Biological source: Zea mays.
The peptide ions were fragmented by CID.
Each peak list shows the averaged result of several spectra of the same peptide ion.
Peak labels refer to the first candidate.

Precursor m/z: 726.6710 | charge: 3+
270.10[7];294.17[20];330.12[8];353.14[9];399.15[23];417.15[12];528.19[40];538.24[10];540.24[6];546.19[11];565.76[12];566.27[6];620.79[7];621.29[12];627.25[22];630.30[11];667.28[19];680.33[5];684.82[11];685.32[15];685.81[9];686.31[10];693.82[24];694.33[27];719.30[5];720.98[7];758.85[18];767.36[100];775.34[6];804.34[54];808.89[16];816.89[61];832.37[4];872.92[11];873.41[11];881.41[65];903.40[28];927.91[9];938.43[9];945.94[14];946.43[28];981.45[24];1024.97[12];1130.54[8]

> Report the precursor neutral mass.
Mass (neutral) 2176.991 Da, computed as (m/z − 1.00728) × 3.

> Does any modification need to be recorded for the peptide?
None to report.

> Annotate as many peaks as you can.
{"294.17": "y2", "538.24": "y4", "667.28": "y5", "804.34": "y6", "903.40": "y7", "1130.54": "y9", "565.76": "y9^2", "693.82": "y11^2", "767.36": "y12^2", "816.89": "y13^2", "881.41": "y14^2", "945.94": "y15^2", "981.45": "y16^2", "1024.97": "y17^2", "417.15": "b4", "546.19": "b5", "620.79": "y10-H2O^2", "621.29": "y10-NH3^2", "684.82": "y11-H2O^2", "685.32": "y11-NH3^2", "758.85": "y12-NH3^2", "270.10": "b3-H2O", "399.15": "b4-H2O", "528.19": "b5-H2O", "627.25": "b6-H2O", "720.98": "p-NH3^3", "330.12": "int(AEE)", "566.27": "y9^2 isotope", "694.33": "y11^2 isotope", "946.43": "y15^2 isotope"}

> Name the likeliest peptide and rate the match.
1. ESAEEVFQQNLVHEEDFK, probability 0.99